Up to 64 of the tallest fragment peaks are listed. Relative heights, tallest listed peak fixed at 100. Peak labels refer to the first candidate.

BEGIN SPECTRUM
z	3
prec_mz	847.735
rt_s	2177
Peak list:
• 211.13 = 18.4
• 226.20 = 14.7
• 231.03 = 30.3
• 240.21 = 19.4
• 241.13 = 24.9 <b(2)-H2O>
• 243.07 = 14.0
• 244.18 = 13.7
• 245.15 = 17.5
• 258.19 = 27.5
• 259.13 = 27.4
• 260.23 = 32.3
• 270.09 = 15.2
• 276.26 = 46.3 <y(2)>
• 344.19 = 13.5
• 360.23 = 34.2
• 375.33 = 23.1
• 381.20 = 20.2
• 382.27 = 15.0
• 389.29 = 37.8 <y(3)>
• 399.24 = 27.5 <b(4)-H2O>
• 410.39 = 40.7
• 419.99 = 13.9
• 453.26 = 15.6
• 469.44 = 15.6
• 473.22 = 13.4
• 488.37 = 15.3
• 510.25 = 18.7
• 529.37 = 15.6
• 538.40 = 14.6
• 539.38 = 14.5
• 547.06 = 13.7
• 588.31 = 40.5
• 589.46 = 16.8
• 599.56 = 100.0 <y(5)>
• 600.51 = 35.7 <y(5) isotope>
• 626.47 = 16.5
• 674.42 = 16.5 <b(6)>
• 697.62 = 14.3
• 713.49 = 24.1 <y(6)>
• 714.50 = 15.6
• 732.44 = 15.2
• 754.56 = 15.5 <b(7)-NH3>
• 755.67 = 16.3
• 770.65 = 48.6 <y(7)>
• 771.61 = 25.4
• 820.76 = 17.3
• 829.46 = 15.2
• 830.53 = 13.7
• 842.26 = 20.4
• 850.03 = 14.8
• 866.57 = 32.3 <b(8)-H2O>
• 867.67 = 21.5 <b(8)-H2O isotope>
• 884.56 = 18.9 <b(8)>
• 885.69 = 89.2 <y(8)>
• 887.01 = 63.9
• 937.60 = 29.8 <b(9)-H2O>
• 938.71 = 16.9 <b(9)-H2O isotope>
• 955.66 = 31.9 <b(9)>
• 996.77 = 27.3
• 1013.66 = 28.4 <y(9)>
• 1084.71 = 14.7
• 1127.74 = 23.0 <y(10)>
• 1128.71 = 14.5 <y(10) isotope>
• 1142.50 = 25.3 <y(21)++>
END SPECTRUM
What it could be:
  EEGTEKPIAQSDENQDGNPLIEK | very strong
Formula: C105H169N29O44
Theoretical neutral mass: 2540.1878 Da
Explained intensity: 45%
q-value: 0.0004
Observed mass: 2540.183 Da
Residues whose order the peaks leave open: G3-K6, P7-I8, Q10-E13, P19-L20, E22-K23

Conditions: The sample is from Arabidopsis thaliana. Experimental condition: genotype: DCS4 overexpression (Flag tag); treatment: immunoprecipitation bait DCS4 (Flag tag). The digesting enzyme was trypsin. Fragmentation by HCD; spectra measured on Orbitrap Fusion. Low-resolution MS/MS; allow 0.5 m/z on fragment masses.